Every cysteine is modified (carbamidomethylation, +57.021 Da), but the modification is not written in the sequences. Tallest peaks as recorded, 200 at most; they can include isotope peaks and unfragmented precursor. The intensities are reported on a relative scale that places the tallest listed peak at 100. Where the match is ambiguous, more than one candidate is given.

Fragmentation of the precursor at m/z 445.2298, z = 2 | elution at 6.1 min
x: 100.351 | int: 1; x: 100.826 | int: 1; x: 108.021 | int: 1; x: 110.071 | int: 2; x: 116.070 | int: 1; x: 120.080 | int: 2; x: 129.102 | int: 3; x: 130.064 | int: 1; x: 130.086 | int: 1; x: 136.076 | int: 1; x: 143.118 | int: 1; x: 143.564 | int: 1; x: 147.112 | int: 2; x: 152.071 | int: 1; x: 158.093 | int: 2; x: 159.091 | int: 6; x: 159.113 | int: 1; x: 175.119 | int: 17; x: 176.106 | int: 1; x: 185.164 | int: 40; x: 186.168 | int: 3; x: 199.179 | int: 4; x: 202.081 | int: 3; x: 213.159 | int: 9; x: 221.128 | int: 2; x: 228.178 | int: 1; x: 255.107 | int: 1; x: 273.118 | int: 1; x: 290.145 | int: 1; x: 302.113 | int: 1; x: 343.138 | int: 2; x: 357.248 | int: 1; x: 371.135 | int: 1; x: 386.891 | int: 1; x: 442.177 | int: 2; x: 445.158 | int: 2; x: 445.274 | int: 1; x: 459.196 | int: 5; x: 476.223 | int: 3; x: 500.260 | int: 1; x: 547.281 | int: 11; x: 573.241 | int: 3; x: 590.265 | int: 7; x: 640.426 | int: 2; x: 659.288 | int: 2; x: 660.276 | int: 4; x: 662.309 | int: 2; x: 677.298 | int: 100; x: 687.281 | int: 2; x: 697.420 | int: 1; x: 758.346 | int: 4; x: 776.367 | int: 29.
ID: IVSNWDR
ID confidence: 99%
Alternatives: none in contention
Elemental formula: C39H60N12O12
Calculated mass: 888.4454 Da
Precursor mass error: -0.4 ppm
Share of listed intensity explained: 80%
Bond coverage: 6 of 6
Observed mass: 888.445 Da
Order taken from the database: none
Fragment annotation:
y1-17: 158.093
imm W: 159.091
y1: 175.119
a2: 185.164
a2 M+1: 186.168
internal SN: 202.081
b2: 213.159
y2-17: 273.118
y2: 290.145
internal WD: 302.113
y3-17: 459.196
y3: 476.223
y4-17: 573.241
y4: 590.265
y5-18: 659.288
y5-17: 660.276
y5: 677.298
y6: 776.367

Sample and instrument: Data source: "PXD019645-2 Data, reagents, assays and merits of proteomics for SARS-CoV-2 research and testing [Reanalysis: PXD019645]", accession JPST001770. The protein sample was treated with trypsin for digestion. The peptides were measured on Orbitrap Fusion Lumos.